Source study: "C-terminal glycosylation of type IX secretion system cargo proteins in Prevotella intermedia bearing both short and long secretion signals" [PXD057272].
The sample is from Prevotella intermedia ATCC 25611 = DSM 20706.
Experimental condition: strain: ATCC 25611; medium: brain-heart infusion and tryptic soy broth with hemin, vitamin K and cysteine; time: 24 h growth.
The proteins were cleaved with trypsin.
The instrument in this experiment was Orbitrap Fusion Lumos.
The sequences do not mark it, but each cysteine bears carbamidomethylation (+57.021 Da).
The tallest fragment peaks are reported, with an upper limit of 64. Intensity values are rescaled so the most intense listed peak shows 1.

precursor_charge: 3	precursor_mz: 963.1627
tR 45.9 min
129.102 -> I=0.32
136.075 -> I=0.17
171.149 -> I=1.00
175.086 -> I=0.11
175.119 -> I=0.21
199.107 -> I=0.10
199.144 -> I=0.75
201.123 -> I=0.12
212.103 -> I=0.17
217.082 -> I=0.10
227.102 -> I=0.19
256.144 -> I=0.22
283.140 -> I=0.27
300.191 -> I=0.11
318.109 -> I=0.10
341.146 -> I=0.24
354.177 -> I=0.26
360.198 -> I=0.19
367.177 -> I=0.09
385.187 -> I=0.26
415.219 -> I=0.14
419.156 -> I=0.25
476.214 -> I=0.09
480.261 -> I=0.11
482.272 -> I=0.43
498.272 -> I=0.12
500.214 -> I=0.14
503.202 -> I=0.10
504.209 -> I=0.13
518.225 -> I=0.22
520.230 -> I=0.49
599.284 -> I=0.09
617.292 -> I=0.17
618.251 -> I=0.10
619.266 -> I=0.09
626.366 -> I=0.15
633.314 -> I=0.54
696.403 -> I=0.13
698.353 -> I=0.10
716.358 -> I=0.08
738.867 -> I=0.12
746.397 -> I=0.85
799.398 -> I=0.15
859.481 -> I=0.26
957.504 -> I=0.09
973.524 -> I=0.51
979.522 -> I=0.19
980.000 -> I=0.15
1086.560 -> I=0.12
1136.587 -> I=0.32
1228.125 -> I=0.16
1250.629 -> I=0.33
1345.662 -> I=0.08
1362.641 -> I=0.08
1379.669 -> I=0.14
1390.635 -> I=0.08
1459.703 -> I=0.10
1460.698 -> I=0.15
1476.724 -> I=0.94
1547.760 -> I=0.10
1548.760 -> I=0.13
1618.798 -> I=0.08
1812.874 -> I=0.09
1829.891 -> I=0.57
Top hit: VVTDW(+15.99)VTIKPNAAPENYNILICGQR
Match probability: 0.90
Molecular formula: C128H203N35O39S
Matched intensity: 80%
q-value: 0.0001
Order not shown by the fragments: T7-K9, P10-N11, G23-Q24
Ion assignments:
136.08 → Y immonium
171.15 → a2
175.12 → y1
199.11 → int PE-CO
199.14 → b2
201.12 → int VT
212.10 → int PN
217.08 → int TD
227.10 → int PE
283.14 → int PNA
300.19 → b3
318.11 → int DW(+15.99)
341.15 → int PEN
354.18 → int PNAA
360.20 → y3
415.22 → b4
419.16 → int TDW(+15.99)
503.20 → y4-NH3
504.21 → int PENY
518.23 → int VTDW(+15.99)
520.23 → y4
599.28 → b5-H2O
617.29 → b5
618.25 → int PENYN
633.31 → y5
698.35 → b6-H2O
716.36 → b6
738.87 → y12++
746.40 → y6
799.40 → b7-H2O
859.48 → y7
973.52 → y8
1086.56 → y19++
1136.59 → y9
1228.13 → y21-H2O++
1250.63 → y10
1362.64 → y11-NH3
1379.67 → y11
1459.70 → y12-NH3
1460.70 → y12-NH3 M+1
1476.72 → y12
1547.76 → y13
1548.76 → y13 M+1
1618.80 → y14
1812.87 → y16-NH3
1829.89 → y16